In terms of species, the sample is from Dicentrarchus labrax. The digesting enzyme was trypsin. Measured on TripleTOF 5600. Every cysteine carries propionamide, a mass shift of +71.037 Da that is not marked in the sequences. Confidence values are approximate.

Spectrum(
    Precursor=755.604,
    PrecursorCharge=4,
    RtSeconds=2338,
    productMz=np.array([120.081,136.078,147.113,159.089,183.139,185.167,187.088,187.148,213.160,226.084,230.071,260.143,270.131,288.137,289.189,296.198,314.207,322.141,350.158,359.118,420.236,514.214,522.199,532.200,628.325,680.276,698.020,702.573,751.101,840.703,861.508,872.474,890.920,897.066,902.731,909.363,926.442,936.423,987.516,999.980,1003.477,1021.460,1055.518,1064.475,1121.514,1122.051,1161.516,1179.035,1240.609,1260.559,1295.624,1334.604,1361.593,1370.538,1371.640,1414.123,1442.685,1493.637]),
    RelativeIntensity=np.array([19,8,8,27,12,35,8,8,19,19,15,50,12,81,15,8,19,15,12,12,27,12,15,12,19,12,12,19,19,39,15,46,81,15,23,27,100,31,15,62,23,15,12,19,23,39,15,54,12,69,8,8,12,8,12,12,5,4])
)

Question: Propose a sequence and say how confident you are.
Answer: LVTWYDNEFAYSNRVCDLMAHMAAK
Est. probability: 99%

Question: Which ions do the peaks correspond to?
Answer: 120.081 Imm-F, 136.078 Imm-Y, 147.113 y1, 159.089 Imm-W, 185.167 a2, 213.160 b2, 289.189 y3, 296.198 b3-H2O, 314.207 b3, 322.141 int. AYS, 359.118 int. DNE, 628.325 y6, 751.101 prec-H2O++++, 840.703 y21+++, 890.920 y15++, 902.731 y22+++, 926.442 y16++, 936.423 y23+++, 999.980 y17++, 1021.460 b8, 1064.475 y18++, 1121.514 y19++, 1161.516 y10, 1179.035 y20++, 1260.559 y21++

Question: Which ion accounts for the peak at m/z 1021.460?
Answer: At m/z 1021.460 the ion is b8, which denotes the first 8 residues (LVTWYDNE), charge 1+.

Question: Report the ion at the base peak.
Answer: That's y16++ at m/z 926.442, in other words the last 16 residues (AYSNRVCDLMAHMAAK), charge 2+.

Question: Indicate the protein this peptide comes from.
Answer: Glyceraldehyde-3-phosphate dehydrogenase (A0A8C4DCF7), residues 339 to 363; it is shared, with other genes numbering 9.

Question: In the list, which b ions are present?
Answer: b2, b3 and b8.